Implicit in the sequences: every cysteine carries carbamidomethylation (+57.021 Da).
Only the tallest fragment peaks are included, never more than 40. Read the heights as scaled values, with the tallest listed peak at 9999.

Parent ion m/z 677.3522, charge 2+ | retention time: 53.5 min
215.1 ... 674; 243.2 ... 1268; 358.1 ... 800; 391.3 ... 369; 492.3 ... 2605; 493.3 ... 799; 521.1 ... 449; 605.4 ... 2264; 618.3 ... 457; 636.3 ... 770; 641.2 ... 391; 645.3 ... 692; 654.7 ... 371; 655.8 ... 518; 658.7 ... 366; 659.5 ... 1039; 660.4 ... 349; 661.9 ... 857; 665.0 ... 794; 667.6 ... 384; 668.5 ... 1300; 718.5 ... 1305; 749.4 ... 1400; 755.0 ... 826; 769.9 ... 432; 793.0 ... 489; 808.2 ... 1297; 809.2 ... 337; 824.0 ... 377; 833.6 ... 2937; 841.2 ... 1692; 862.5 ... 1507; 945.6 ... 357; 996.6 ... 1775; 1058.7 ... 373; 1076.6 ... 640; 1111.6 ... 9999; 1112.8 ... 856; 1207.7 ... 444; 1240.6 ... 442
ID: LEDYDILTLMK
Confidence: 0.99
Elemental formula: C61H100N12O20S
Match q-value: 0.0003
Source protein: Adenine phosphoribosyltransferase (apt, O34443)
Residues: 159-169
Species: Bacillus subtilis
Neutral mass: 1352.690 Da
Peak identities: 215.1 = a2, 243.2 = b2, 358.1 = b3, 391.3 = y3, 492.3 = y4, 605.4 = y5, 618.3 = b5-H2O, 636.3 = b5, 668.5 = prec-H2O++, 718.5 = y6, 749.4 = b6, 833.6 = y7, 862.5 = b7, 945.6 = b8-H2O, 996.6 = y8, 1058.7 = b9-H2O, 1076.6 = b9, 1111.6 = y9, 1112.8 = y9 isotope, 1207.7 = b10, 1240.6 = y10

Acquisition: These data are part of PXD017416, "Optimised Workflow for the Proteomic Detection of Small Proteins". The origin of the sample is Bacillus subtilis subsp. subtilis str. 168. Sample conditions: strain: 168 trp+; material: cells (intracellular proteins); extract: Lys-C digest; method: LTQ Orbitrap Elite, CID. Fragmentation | CID. The fragment scans are low resolution (about ±0.5 m/z).